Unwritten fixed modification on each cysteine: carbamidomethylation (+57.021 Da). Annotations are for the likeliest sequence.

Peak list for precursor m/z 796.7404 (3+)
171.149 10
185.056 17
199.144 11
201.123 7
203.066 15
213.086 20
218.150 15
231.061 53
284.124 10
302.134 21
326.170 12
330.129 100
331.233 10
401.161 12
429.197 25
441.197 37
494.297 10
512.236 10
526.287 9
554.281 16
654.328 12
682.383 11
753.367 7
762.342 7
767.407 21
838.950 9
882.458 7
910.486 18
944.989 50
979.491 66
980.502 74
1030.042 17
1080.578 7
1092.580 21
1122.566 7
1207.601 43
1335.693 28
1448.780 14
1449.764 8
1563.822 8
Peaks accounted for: 218.15 y2+ +AK; 331.23 y3+ +L; 494.30 y4+ +Y; 654.33 y5+ +C; 767.41 y6+ +L; 979.49 y8+ +PD; 1092.58 y9+ +L; 1207.60 y10+ +D; 1335.69 y11+ +K; 1448.78 y12+ +L; 838.95 y14++ +LD; 944.99 y16++ +PD; 980.50 y17++ +A; 1030.04 y18++ +V; 231.06 b2+ +DD; 330.13 b3+ +V; 429.20 b4+ +V; 201.12 y2-NH3+; 203.07 a2+; 302.13 a3+; 171.15 int. VV-CO; 199.14 int. VV; 213.09 int. PD; 284.12 int. APD; 326.17 int. PDL; 441.20 int. PDLD; 554.28 int. PDLDL
Candidates: {"DDVVAPDLDLKDLPDLCYLAK": "firm"}
Modifications: only the fixed ones
Molecular formula: C106H170N24O36S
Mass error: +2.7 ppm
Bonds covered: 15 of 20
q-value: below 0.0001
Protein's organism: Mus musculus
Residues the ladder does not order: P6-D7, L8-D9, P14-D15, A20-K21

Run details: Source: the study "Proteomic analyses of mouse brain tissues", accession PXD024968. The specimen is from Mus musculus. Enzymatic digestion was performed using trypsin. Measured on Q Exactive HF (HCD).